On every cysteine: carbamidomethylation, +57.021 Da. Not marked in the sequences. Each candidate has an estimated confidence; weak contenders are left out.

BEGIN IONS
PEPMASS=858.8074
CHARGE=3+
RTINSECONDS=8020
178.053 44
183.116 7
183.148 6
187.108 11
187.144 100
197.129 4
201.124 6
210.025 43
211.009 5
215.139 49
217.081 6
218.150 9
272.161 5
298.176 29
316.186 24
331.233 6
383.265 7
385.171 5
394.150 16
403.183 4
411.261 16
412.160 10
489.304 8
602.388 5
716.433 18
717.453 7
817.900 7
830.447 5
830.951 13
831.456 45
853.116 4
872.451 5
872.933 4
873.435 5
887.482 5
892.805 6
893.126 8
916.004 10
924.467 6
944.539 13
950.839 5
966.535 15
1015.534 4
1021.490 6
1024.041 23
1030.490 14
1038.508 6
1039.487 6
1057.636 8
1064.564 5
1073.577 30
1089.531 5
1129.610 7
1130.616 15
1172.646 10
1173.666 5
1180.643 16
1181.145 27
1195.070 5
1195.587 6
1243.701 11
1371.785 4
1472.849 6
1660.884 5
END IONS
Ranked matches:
#1 TLTIVDTGIGMTKADLIN[Deamidated]NLGTIAK	50%
#2 TLTLVDTGIGMTKADLIN[Deamidated]NLGTIAK	50%
Neutral mass: 2573.400 Da
Explained peaks for the first candidate: 218.150 y2, 331.233 y3, 489.304 y5, 602.388 y6, 716.433 y7, 831.456 y8, 944.539 y9, 1057.636 y10, 1172.646 y11, 1243.701 y12, 1371.785 y13, 1472.849 y14, 1660.884 y16, 830.951 y16(2+), 887.482 y17(2+), 916.004 y18(2+), 966.535 y19(2+), 1024.041 y20(2+), 1073.577 y21(2+), 1180.643 y23(2+), 215.139 b2, 316.186 b3, 201.124 y2-NH3, 1015.534 y20-NH3(2+), 1064.564 y21-H2O(2+), 197.129 b2-H2O, 298.176 b3-H2O, 411.261 b4-H2O, 187.144 a2, 217.081 internal DT, 272.161 internal TGI, 1181.145 y23(2+) isotope

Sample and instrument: The study's record names Homo sapiens and Mus musculus. Digestion enzyme: trypsin. Spectrometer: Q Exactive.